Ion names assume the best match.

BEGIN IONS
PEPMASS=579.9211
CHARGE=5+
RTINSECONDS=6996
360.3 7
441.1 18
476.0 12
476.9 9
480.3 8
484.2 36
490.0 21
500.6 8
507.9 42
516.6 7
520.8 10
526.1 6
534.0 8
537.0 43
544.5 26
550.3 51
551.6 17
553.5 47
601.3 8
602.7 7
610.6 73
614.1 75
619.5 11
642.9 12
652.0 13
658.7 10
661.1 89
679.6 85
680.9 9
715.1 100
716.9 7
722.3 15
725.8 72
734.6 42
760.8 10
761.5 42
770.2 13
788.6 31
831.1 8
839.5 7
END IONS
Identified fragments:
m/z 619.5: y6
m/z 480.3: y9^2
m/z 537.0: y10^2
m/z 610.6: y11^2
m/z 661.1: y12^2
m/z 734.6: y13^2
m/z 490.0: y13^3
m/z 770.2: y14^2
m/z 839.5: b7
m/z 614.1: b11^2
m/z 679.6: b12^2
m/z 715.1: b13^2
m/z 788.6: b14^2
m/z 526.1: b14^3
m/z 722.3: b19^3
m/z 601.3: y6-H2O
Proposed sequence: DKVNRLIIC(cam)GGMAFTFLKVLNGMKIG
Posterior probability: 0.99
Runners-up: -
Modifications: carbamidomethylation on C9
Chemical formula: C130H219N35O33S3
Calculated monoisotopic mass: 2894.5697 Da
Precursor mass error: -0.2 ppm
Matched intensity: 56%
Backbone bonds with an ion: 10 of 25
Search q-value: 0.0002
Taxon: Schizosaccharomyces pombe
Precursor neutral mass: 2894.569 Da

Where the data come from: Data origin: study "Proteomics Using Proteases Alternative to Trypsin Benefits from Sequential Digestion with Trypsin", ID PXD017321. Taxon: Schizosaccharomyces pombe OY26. The peptide ions were fragmented by CID; the mass spectrometer was LTQ Orbitrap Elite. Fragment tolerance: 0.5 m/z.